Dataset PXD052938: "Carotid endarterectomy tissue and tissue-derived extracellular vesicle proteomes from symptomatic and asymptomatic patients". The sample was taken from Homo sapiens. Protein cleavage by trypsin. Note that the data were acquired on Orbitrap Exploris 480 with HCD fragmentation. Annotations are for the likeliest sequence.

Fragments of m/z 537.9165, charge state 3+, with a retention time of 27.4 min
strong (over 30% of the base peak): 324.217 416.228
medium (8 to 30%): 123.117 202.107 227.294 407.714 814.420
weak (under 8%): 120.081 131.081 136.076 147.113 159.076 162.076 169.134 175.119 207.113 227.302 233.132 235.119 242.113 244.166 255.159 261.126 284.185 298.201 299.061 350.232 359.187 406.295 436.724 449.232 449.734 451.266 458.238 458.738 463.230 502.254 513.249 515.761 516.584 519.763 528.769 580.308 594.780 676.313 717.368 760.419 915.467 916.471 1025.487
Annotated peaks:
136.076 → Imm-Y
147.113 → y1
233.132 → a2
244.166 → y2
261.126 → b2
513.249 → y9²⁺
516.584 → p-CH4SO³⁺
594.780 → y10²⁺
676.313 → y11²⁺
1025.487 → y9
Match: M[+15.9949]LYYGEEHELSPK
Match confidence: fairly high
Competing matches: n/a
Formula: C72H106N16O24S
Monoisotopic mass: 1610.7287 Da
Error: -0.6 ppm
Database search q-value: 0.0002
Source protein: Laminin subunit alpha-4 (LAMA4, Q16363)
Protein positions: 402-414
Protein's organism: Homo sapiens
Precursor neutral mass: 1610.728 Da
Residues whose order the peaks leave open: M1-L2, G5-S11